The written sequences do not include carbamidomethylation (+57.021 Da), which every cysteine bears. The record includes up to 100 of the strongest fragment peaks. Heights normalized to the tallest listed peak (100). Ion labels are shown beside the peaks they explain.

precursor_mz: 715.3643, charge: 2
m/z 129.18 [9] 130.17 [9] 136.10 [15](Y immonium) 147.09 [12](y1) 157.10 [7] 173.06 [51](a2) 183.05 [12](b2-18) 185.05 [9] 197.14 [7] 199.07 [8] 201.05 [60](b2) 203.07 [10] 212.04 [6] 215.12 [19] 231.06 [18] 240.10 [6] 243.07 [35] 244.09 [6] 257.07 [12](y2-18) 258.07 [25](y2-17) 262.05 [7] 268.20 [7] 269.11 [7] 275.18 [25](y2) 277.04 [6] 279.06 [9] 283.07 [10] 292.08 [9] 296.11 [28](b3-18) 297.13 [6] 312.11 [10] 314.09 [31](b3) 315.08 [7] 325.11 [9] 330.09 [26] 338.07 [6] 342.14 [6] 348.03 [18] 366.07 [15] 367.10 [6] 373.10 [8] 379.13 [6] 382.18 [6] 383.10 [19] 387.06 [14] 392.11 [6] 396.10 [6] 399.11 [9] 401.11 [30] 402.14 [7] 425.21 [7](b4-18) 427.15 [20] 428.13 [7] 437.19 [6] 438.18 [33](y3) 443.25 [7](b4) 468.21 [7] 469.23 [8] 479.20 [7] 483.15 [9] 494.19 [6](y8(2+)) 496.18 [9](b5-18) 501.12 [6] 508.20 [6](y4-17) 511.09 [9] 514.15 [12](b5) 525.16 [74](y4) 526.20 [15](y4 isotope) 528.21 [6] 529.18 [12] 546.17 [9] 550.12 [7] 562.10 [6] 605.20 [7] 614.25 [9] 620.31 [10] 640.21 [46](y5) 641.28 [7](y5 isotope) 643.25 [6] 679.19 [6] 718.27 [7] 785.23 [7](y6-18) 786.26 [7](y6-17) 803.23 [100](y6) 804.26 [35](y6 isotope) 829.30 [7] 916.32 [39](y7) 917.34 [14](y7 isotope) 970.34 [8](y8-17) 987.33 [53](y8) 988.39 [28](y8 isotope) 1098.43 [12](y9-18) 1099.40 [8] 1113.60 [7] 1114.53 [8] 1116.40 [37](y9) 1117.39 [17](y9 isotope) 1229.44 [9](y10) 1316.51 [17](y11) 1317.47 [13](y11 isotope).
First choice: ISLEAIYDSYQK
P(correct): 99%
Theoretical neutral mass: 1428.7137 Da | Precursor mass error: +0.3 ppm | Share of listed intensity explained: 59% | Cleavages seen: 11 of 11 | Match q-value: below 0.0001 | Protein: Aminotransferase, class V (Tery_0185, Q119Z8) | Measured neutral mass: 1428.714 Da | Residues the ladder does not order: none

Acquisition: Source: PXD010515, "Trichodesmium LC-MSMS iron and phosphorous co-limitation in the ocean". Species: Trichodesmium erythraeum IMS101. Experimental condition: strain: IMS101. Digest: trypsin. Acquired on Orbitrap Fusion. Low-resolution MS/MS; allow 0.5 m/z on fragment masses.